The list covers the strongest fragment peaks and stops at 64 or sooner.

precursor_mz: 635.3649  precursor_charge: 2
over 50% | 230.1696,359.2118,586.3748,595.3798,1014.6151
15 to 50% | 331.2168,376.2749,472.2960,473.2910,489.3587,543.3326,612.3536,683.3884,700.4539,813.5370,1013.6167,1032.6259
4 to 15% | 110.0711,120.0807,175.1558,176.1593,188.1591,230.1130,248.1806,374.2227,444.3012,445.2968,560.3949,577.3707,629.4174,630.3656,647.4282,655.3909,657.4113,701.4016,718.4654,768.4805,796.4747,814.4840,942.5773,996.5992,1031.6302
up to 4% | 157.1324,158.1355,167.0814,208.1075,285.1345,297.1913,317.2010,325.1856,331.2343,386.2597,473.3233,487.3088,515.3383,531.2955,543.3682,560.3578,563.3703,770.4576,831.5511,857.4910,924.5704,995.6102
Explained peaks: 376.27 y(1) +K[+229.1629], 489.36 y(2) +L, 560.39 y(3) +A, 359.21 b(1) +[+229.1629]-E, 472.30 b(2) +L, 543.33 b(3) +A, 543.37 y(3)-NH3, 629.42 y(4)-H3PO4, 700.45 y(5)-H3PO4, 813.54 y(6)-H3PO4, 612.35 b(4)-H3PO4, 683.39 b(5)-H3PO4, 796.47 b(6)-H3PO4, 331.22 a(1), 444.30 a(2), 515.34 a(3), 586.37 prec-H3PO4^2, 230.17 cleaved tag
Rank 1: [+229.1629]-ELAS[+79.9663]ALK[+229.1629], 0.70; [+229.1629]-ELAS[+79.9663]AIK[+229.1629], 0.25
The I/L forms fit the peaks equally well.

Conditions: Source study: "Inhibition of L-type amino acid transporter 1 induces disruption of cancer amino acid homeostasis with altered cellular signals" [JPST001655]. The sample originates from Homo sapiens. Experimental condition: material: biliary tract cancer cells; strain: KKU-100; time: 30 min; extract: Fe(III)-IMAC phosphopeptide enrichment. Proteins were digested with trypsin. The data come from Q Exactive.